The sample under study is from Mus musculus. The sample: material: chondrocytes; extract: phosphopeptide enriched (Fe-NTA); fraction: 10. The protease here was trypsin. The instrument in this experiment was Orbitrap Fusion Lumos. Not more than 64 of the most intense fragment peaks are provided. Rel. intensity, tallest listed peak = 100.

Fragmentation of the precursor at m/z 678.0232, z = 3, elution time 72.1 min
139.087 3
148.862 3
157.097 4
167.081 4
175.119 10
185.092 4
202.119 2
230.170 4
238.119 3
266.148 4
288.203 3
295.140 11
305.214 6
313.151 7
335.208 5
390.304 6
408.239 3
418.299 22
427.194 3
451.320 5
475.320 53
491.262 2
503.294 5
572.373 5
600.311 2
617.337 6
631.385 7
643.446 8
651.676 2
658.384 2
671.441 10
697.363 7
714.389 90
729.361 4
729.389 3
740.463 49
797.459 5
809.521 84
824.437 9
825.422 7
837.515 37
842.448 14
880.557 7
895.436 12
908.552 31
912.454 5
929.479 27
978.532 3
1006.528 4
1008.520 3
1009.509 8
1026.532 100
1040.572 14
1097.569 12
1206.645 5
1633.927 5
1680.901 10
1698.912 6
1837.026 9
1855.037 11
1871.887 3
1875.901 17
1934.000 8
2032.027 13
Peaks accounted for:
y1	175.119
y2	288.203
y4	503.294
y5	617.337
y6	714.389
y7	842.448
y8	929.479
y9	1026.532
y10	1097.569
b1	418.299
b2	475.320
b3	572.373
b4	671.441
b7	1006.528
y5-NH3	600.311
y6-NH3	697.363
y7-H2O	824.437
y7-NH3	825.422
y8-NH3	912.454
y9-H2O	1008.520
y9-NH3	1009.509
b5-H3PO4	740.463
b6-H3PO4	837.515
b7-H3PO4	908.552
a1	390.304
a4	643.446
a7	978.532
internal-PS-CO	157.097
internal-PS-H2O	167.081
internal-PS	185.092
internal-PAP	266.148
internal-PSQ-H2O	295.140
internal-PSQ	313.151
internal-SQPN	427.194
whole tag	305.214
Best match: (tmtpro)-LGPVS(ph)PAPSQPNSQIR
Confidence in the match: very high, 99%
Also possible: none
Modified residues: a TMTpro tag on the N-terminus and phosphorylation on S5; Explained intensity: 69%; Backbone bonds with an ion: 13 of 15; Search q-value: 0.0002; From protein: Death-inducer obliterator 1 (Dido1, Q8C9B9); Protein's organism: Mus musculus; Observed mass: 2031.048 Da